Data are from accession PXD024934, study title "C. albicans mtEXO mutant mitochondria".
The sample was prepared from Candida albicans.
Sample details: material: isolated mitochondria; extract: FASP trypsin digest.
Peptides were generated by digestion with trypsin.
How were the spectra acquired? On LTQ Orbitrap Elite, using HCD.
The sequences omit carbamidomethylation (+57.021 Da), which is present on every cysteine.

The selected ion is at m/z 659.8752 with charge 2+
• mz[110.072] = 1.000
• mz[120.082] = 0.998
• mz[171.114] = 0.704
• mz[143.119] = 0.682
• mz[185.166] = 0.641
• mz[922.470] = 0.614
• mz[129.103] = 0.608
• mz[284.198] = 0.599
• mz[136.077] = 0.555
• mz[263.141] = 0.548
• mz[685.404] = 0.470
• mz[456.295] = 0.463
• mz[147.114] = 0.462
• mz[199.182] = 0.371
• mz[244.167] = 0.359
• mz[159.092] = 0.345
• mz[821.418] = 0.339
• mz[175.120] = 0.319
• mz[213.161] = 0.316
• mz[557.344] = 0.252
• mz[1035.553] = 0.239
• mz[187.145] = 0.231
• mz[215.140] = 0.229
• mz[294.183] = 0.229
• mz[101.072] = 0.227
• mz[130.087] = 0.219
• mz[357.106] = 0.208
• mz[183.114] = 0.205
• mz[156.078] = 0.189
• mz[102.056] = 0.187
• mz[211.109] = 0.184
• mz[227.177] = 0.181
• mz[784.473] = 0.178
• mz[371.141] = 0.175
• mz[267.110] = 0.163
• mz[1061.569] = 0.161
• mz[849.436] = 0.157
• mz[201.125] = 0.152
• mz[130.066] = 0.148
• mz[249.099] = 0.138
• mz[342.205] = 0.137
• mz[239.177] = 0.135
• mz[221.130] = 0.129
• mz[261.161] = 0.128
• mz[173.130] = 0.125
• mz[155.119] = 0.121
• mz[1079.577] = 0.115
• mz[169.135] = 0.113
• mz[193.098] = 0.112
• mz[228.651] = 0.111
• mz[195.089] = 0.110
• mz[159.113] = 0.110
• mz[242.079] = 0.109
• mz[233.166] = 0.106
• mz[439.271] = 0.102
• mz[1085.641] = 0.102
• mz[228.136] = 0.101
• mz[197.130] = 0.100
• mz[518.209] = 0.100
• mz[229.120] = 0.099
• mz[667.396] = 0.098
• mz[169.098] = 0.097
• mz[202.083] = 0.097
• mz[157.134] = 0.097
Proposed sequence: GILLTGNDQIFK, probability 99%
PTMs: none
Molecular formula: C60H99N15O18
Calculated monoisotopic mass: 1317.7293 Da
Share of listed intensity explained: 35%
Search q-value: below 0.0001
Protein's organism: Candida albicans
Measured neutral mass: 1317.736 Da
Matched peaks: y1 147.114, y2 294.183, y7 821.418, y8 922.470, y9 1035.553, b2 171.114, b3 284.198, y1-H2O 129.103, y1-NH3 130.087, a2 143.119, Imm-Q 101.072, Imm-F 120.082